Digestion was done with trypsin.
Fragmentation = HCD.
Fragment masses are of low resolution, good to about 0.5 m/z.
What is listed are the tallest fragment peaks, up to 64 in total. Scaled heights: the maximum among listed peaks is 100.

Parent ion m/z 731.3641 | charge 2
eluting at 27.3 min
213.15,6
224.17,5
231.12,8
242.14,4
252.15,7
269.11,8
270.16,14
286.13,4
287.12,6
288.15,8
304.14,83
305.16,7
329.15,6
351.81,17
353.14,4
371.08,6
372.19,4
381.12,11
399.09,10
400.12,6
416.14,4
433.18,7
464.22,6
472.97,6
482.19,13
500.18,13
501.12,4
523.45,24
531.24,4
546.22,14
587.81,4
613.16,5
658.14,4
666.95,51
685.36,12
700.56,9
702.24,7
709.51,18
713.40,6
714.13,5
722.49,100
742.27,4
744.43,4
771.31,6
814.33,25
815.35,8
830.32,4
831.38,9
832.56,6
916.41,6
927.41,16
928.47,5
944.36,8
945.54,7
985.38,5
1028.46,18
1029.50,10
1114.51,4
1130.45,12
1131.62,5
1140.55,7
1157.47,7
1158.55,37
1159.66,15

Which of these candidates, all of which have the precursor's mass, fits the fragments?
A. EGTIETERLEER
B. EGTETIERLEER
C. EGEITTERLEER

EGTETIERLEER, choice B.

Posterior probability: 99%
Peak annotations: y_2 = 304.14; y_3 = 433.18; y_4 = 546.22; y_5 = 702.24; y_6 = 831.38; y_8 2+ = 523.45; y_9 2+ = 587.81; y_11 2+ = 666.95; b_3 = 288.15; b_8 = 916.41; b_10 = 1158.55; y_2-H2O = 286.13; y_2-NH3 = 287.12; y_5-NH3 = 685.36; y_6-NH3 = 814.33; y_7-NH3 = 927.41; y_8-NH3 = 1028.46; y_9-NH3 = 1157.47; b_3-H2O = 270.16; b_4-H2O = 399.09; b_5-H2O = 500.18; b_7-H2O = 742.27; b_10-H2O = 1140.55; precursor-H2O 2+ = 722.49; y_6-NH3 13C = 815.35; y_7-NH3 13C = 928.47; b_10 13C = 1159.66